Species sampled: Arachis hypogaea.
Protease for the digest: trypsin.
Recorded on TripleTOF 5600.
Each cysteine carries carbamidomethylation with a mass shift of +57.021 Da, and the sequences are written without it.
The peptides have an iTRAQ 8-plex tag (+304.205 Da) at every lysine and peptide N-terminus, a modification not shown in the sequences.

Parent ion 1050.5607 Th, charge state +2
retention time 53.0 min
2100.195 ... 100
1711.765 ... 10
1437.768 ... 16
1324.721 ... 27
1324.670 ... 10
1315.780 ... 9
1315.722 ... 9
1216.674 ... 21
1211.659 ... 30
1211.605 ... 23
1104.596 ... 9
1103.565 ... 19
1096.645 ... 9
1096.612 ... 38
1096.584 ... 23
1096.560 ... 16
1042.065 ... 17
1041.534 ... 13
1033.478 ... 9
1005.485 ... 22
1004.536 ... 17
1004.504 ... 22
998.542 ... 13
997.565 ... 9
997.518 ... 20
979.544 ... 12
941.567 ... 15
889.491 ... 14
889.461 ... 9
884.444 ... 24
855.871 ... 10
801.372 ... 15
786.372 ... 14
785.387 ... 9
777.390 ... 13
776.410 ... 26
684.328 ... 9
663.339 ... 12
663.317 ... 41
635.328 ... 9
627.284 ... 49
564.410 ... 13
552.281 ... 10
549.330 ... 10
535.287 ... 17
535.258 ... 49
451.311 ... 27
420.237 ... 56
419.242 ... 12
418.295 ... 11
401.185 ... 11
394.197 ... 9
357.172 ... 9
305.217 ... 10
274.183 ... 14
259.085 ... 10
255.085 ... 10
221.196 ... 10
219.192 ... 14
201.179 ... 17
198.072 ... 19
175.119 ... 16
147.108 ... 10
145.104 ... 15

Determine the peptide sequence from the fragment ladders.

The precursor's neutral mass is 2099.107 Da, given m/z 1050.5607 and charge 2+.

y-ion series, C-terminus onward, starting at 19.018 (water plus a proton):
y1 175.119: +156.101 = R
y ion 684.328: +509.209 = a gap, not read here
y ion 785.387: +101.059 = T
y ion 884.444: +99.057 = V
y ion 997.518: +113.074 = L/I
y ion 1211.605: +214.087 = a mass that would fit D + V
y ion 1437.768: +226.163 = a mass that would fit L/I + L/I
Delta (MH+ - last y): 662.35 = a gap, not read here

From a start of one proton (1.007), the b ions read from the N-terminal end:
b1 420.237: +419.230 = D with the terminal +304.21
b2 535.258: +115.021 = D
b3 663.317: +128.059 = Q
b4 776.410: +113.093 = L/I
b5 889.491: +113.081 = L/I
b6 1004.536: +115.045 = a mass that would fit D
b8 1216.674: +212.138 = a mass that would fit L/I + V

The complement of y 997.518 lies 99.07 from b 1004.536: V

Together the steps give DDQLL<115.045>VLVT<509.209>R, with each open stretch written as its mass. Read L as L or I.

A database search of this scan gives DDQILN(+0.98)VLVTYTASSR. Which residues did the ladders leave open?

Gap 115.045 -> N(+0.98) (115.027)
Gap 509.209 -> YTASS (509.212)
Its calculated mass is 2099.105 Da, and the precursor gives 2099.107.

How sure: 0.99
Assigned peaks: 175.119 y1; 684.328 y6; 785.387 y7; 884.444 y8; 997.518 y9; 1096.612 y10; 1211.605 y11; 1324.721 y12; 1437.768 y13; 420.237 b1; 535.258 b2; 663.317 b3; 776.410 b4; 889.491 b5; 1004.536 b6; 1216.674 b8; 1315.722 b9; 635.328 a3; 1042.065 p-NH3(2+); 357.172 internal-DQI